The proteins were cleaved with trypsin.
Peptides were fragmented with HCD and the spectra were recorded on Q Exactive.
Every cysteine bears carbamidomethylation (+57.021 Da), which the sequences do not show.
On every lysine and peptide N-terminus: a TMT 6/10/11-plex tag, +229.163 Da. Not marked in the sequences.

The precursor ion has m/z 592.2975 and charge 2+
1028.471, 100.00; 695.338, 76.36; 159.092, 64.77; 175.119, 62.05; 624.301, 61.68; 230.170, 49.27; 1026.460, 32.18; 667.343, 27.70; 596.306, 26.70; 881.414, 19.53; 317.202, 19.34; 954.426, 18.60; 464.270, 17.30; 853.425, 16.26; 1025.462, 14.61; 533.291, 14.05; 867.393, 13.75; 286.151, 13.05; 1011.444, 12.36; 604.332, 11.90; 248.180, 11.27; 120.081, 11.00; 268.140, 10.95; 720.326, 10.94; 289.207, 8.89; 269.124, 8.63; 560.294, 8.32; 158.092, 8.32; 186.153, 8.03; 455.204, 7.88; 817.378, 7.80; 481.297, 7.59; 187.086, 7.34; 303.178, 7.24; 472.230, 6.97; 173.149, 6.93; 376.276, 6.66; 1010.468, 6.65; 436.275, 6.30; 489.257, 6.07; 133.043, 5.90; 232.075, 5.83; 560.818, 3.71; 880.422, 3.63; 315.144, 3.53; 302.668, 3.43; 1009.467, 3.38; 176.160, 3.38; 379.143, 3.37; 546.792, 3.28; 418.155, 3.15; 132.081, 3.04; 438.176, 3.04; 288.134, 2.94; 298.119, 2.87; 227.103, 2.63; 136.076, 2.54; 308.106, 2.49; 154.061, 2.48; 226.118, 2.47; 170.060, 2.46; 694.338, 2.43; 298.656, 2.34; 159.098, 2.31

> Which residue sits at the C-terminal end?
R, arginine.

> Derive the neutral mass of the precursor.
M = (m/z − 1.00728) × 2 = 1182.580 Da.

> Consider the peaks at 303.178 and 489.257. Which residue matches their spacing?
Between the peaks lies a gap of 186.079, matching tryptophan (W), for which the residue mass is 186.079.

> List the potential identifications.
- SFCAWQR (0.99)

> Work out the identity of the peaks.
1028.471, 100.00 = ?; 695.338, 76.36 = b4; 159.092, 64.77 = imm. W; 175.119, 62.05 = y1; 624.301, 61.68 = b3; 230.170, 49.27 = tag ion; 1026.460, 32.18 = ?; 667.343, 27.70 = a4; 596.306, 26.70 = a3; 881.414, 19.53 = b5; 317.202, 19.34 = b1; 954.426, 18.60 = ?; 464.270, 17.30 = b2; 853.425, 16.26 = a5; 1025.462, 14.61 = ?; 533.291, 14.05 = ?; 867.393, 13.75 = y6; 286.151, 13.05 = y2-NH3; 1011.444, 12.36 = ?; 604.332, 11.90 = ?; 248.180, 11.27 = ?; 120.081, 11.00 = imm. F; 268.140, 10.95 = ?; 720.326, 10.94 = y5; 289.207, 8.89 = a1; 269.124, 8.63 = ?; 560.294, 8.32 = y4; 158.092, 8.32 = y1-NH3; 186.153, 8.03 = ?; 455.204, 7.88 = ?; 817.378, 7.80 = ?; 481.297, 7.59 = ?; 187.086, 7.34 = ?; 303.178, 7.24 = y2; 472.230, 6.97 = y3-NH3; 173.149, 6.93 = ?; 376.276, 6.66 = ?; 1010.468, 6.65 = ?; 436.275, 6.30 = a2; 489.257, 6.07 = y3; 133.043, 5.90 = imm. C(cam); 232.075, 5.83 = internal CA; 560.818, 3.71 = ?; 880.422, 3.63 = ?; 315.144, 3.53 = internal WQ; 302.668, 3.43 = ?; 1009.467, 3.38 = b6; 176.160, 3.38 = ?; 379.143, 3.37 = internal FCA; 546.792, 3.28 = ?; 418.155, 3.15 = internal CAW; 132.081, 3.04 = ?; 438.176, 3.04 = ?; 288.134, 2.94 = ?; 298.119, 2.87 = ?; 227.103, 2.63 = ?; 136.076, 2.54 = ?; 308.106, 2.49 = internal FC; 154.061, 2.48 = ?; 226.118, 2.47 = ?; 170.060, 2.46 = ?; 694.338, 2.43 = ?; 298.656, 2.34 = ?; 159.098, 2.31 = ?

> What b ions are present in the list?
b1, b2, b3, b4, b5 and b6.